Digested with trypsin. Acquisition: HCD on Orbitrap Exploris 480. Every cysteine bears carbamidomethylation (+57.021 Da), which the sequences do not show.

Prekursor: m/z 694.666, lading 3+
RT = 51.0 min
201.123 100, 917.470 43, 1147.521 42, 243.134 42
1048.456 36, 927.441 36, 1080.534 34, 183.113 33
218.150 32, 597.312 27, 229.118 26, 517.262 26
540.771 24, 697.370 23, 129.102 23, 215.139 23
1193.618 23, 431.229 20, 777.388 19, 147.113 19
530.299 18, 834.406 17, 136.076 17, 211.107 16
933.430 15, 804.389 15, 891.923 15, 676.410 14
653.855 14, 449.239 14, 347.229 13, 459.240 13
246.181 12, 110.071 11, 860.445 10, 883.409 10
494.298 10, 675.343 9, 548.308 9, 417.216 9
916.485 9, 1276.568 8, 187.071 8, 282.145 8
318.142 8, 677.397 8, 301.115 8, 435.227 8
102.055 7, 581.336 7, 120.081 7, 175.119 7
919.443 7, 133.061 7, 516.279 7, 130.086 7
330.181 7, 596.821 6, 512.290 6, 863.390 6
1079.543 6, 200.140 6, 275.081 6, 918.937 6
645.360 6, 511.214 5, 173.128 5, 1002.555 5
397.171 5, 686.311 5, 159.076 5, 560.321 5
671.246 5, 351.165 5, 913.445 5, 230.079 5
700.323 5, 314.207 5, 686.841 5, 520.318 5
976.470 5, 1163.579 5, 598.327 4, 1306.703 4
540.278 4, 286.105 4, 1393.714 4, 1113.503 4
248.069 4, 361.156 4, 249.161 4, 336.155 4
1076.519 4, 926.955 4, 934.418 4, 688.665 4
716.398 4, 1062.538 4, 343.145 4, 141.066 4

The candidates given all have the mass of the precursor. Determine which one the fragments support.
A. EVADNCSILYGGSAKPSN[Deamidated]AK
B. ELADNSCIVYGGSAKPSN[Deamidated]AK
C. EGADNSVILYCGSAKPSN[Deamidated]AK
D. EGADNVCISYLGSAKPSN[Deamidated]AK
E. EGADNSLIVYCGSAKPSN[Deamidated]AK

EVADNCSILYGGSAKPSN[Deamidated]AK, listed as A.

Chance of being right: 98%
Fragment matches:
201.123 → a2
917.470 → y10
1147.521 → b10-H2O
927.441 → y18^2+
1080.534 → y11
218.150 → y2
597.312 → y12^2+
229.118 → b2
517.262 → y5
540.771 → y11^2+
697.370 → y14^2+
129.102 → y1-H2O
1193.618 → y12
777.388 → y15^2+
147.113 → y1
834.406 → y16^2+
136.076 → immonium Y
211.107 → b2-H2O
891.923 → y17^2+
653.855 → y13^2+
459.240 → y10^2+
860.445 → y9
883.409 → y17-NH3^2+
187.071 → internal AD
282.145 → b3-H2O
301.115 → internal ADN
102.055 → a1
919.443 → y18-NH3^2+ iso1
130.086 → y1-NH3
200.140 → y2-H2O
275.081 → internal NC
918.937 → y18-NH3^2+
645.360 → y6
511.214 → b5-H2O
397.171 → b4-H2O
159.076 → internal SA
671.246 → b6-H2O
230.079 → internal DN
314.207 → internal SIL
1306.703 → y13
248.069 → internal CS
361.156 → internal CSI
688.665 → p-H2O^3+
716.398 → y7
343.145 → internal CSI-H2O
141.066 → internal SA-H2O